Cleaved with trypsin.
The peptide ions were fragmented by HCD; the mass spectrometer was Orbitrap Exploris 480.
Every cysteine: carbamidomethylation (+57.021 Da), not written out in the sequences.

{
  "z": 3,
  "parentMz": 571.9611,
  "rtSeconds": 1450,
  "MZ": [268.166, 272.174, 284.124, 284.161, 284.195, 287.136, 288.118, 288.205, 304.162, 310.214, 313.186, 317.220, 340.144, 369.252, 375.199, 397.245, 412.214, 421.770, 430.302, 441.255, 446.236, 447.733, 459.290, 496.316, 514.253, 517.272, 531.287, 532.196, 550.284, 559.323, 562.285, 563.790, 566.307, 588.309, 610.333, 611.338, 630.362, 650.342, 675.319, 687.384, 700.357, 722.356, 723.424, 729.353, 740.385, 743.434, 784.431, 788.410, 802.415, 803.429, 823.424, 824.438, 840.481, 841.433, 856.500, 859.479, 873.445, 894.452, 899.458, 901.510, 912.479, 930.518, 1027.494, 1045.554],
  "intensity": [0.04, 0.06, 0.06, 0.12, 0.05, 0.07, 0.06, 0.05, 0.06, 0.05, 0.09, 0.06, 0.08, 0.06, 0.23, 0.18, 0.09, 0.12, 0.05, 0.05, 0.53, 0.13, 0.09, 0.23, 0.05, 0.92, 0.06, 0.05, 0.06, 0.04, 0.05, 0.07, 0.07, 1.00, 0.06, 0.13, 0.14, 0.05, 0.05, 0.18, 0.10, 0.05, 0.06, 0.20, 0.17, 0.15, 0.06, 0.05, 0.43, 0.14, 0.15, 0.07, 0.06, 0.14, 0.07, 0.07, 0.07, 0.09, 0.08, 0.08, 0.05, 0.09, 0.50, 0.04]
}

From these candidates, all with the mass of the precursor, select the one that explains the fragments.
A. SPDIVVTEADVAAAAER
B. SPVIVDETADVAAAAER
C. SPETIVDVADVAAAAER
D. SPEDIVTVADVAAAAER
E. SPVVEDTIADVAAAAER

SPVIVDETADVAAAAER (B). In terms of matched b and y ions, the counts are 12 for A, 16 for B, 12 for C, 11 for D and 12 for E.

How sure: 98%
Peak labels: {"284.161": "b3", "287.136": "y2-NH3", "288.118": "int(TAD)", "304.162": "y2", "310.214": "int(PVI)", "313.186": "int(VAAA)", "369.252": "a4", "375.199": "y3", "397.245": "b4", "446.236": "y4", "496.316": "b5", "517.272": "y5", "588.309": "y6", "611.338": "b6", "687.384": "y7", "740.385": "b7", "802.415": "y8", "823.424": "b8-H2O", "841.433": "b8", "873.445": "y9", "894.452": "b9-H2O", "912.479": "b9", "1027.494": "b10"}